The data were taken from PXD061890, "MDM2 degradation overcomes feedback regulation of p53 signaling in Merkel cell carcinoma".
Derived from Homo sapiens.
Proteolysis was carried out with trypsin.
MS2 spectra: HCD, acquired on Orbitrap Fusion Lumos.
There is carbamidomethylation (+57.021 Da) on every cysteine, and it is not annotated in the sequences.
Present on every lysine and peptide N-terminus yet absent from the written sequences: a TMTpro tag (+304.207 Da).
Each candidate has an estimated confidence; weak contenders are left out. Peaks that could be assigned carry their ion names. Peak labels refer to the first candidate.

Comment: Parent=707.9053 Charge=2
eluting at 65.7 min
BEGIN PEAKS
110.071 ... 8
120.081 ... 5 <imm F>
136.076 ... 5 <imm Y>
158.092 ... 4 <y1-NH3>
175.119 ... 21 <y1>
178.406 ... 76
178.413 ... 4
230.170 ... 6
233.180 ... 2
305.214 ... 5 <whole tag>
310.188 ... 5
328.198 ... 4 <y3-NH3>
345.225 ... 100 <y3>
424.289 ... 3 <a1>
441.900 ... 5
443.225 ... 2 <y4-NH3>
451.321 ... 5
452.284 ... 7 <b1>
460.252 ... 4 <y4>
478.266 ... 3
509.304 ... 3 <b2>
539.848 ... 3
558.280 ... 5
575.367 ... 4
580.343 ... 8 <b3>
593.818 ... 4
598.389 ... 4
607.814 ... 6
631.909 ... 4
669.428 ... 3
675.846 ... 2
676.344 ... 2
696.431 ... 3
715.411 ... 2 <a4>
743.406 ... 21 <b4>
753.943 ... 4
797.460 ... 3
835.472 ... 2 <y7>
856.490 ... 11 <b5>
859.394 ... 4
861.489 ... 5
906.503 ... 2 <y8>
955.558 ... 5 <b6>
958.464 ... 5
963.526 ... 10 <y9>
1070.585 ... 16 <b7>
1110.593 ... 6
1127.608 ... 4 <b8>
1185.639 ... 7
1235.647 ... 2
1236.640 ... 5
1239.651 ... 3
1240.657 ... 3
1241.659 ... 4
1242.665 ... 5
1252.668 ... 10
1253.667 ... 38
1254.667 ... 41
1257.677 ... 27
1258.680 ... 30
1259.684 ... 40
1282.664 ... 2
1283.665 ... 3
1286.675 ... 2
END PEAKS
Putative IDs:
1. FGAYIVDGLR (prob. 99%)
Modifications: only the fixed ones; Chemical formula: C60[13C]7H104N14[15N]2O17; Calculated monoisotopic mass: 1413.7941 Da; Backbone bonds with an ion: 9 of 9; Residues whose order the peaks leave open: none